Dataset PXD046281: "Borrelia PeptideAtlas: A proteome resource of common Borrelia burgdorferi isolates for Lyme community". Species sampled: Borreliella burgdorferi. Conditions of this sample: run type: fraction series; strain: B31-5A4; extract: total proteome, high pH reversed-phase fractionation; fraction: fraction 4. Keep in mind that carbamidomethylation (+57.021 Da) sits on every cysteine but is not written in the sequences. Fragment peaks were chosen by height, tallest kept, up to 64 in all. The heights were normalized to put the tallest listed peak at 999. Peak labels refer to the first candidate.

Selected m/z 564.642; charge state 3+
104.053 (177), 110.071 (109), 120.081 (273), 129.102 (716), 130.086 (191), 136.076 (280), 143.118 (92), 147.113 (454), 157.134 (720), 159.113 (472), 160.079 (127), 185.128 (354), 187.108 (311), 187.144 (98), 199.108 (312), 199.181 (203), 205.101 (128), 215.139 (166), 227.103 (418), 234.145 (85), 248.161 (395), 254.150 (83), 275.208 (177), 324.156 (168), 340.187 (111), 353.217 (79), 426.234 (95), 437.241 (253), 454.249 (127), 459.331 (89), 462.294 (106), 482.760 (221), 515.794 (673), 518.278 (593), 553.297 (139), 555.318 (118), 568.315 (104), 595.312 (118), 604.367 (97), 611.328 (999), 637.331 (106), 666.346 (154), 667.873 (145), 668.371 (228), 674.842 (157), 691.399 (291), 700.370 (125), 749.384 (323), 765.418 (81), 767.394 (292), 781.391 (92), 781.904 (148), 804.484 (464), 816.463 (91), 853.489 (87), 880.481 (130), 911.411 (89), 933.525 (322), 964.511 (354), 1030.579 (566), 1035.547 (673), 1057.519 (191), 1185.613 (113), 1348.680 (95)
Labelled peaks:
147.11	y1 +K
248.16	y2 +T
426.23	y7^2
964.51	y8 +L
482.76	y8^2
611.33	y10^2 +EK
667.87	y11^2 +L
666.35	b11^2
129.10	y1-H2O
130.09	y1-NH3
227.10	b2-NH3
120.08	imm F
668.37	y11^2 M+1
Likeliest peptide: KN[Deamidated]NLEKLN[Deamidated]FIN[Deamidated]ITK
Est. probability: 0.55
Alternatives: KNN[Deamidated]LEKLN[Deamidated]FIN[Deamidated]ITK 0.30; something else 0.15
Too few site-determining ions to place the modification firmly.